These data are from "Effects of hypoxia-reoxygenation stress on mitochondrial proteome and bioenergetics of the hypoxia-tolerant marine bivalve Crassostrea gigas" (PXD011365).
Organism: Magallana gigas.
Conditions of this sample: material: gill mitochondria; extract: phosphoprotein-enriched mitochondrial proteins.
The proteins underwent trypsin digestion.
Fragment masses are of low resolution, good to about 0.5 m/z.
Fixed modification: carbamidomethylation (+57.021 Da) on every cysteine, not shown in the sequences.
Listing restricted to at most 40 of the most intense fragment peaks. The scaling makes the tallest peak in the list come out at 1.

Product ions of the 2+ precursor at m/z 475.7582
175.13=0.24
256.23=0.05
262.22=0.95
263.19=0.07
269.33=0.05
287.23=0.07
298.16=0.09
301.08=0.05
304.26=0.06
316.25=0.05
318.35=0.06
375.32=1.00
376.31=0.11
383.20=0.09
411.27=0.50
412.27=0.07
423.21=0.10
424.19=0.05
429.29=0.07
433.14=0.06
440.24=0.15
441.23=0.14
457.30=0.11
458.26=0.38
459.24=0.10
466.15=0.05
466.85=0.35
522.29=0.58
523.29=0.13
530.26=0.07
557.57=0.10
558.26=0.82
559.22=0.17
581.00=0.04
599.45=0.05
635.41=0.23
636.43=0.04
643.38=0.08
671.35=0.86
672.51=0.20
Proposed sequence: EWLFISR
Match confidence: 99%
Modifications: none
Molecular formula: C46H67N11O11
Error: -0.3 ppm
Share of listed intensity explained: 77%
Cleavages seen: 5 of 6
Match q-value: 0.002
Labelled peaks:
375.32	y3
262.22	y2
671.35	b5-H2O
558.26	b4-H2O
522.29	y4
411.27	y6++ or b3-H2O
466.85	prec-H2O++
175.13	y1
635.41	y5
672.51	b5-H2O 13C
559.22	b4-H2O 13C
523.29	y4 13C
376.31	y3 13C
298.16	b2-H2O
429.29	b3
318.35	y5++
316.25	b2
636.43	y5 13C